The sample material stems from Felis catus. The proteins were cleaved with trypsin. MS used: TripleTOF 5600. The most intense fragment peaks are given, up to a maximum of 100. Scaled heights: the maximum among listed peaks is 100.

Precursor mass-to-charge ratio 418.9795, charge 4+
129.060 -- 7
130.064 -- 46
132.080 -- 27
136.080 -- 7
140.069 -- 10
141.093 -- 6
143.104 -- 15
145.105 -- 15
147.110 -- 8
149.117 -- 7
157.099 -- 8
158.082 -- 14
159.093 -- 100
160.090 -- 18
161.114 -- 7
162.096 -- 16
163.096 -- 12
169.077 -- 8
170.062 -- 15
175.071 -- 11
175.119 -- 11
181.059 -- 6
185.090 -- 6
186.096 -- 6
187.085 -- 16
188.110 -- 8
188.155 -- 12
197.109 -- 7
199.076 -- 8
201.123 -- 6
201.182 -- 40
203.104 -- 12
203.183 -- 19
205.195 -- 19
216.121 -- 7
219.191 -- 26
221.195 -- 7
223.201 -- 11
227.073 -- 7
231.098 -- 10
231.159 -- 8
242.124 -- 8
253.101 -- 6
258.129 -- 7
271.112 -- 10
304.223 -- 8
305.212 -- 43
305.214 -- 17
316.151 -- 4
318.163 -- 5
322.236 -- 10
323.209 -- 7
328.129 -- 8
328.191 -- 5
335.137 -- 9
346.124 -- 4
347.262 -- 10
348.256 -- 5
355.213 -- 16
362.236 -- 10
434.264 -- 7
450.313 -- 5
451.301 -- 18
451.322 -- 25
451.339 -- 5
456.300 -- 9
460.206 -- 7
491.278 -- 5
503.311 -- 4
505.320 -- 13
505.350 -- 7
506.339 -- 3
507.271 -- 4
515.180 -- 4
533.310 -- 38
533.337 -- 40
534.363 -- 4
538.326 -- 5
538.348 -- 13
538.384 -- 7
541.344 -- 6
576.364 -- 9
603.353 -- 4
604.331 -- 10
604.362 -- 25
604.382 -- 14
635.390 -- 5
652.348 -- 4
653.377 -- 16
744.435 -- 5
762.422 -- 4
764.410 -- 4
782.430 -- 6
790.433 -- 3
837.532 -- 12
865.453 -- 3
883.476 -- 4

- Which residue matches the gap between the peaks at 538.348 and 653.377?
  The observed gap, 115.029, agrees with the residue mass of aspartate (D), 115.027.

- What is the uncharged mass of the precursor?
  Mass (neutral) 1671.889 Da, computed as (m/z − 1.00728) × 4.

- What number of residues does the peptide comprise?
  The peptide is 9 residues long.

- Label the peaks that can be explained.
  {"451.322": "y1", "538.348": "y2", "653.377": "y3", "782.430": "y4", "883.476": "y5", "604.362": "b3", "790.433": "b4", "764.410": "y4-H2O", "865.453": "y5-H2O", "505.320": "a2", "576.364": "a3", "159.093": "immonium W", "305.214": "whole tag"}

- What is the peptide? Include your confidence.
  [+304.2054]-DIAWTEDSK[+304.2054]
How sure: 0.98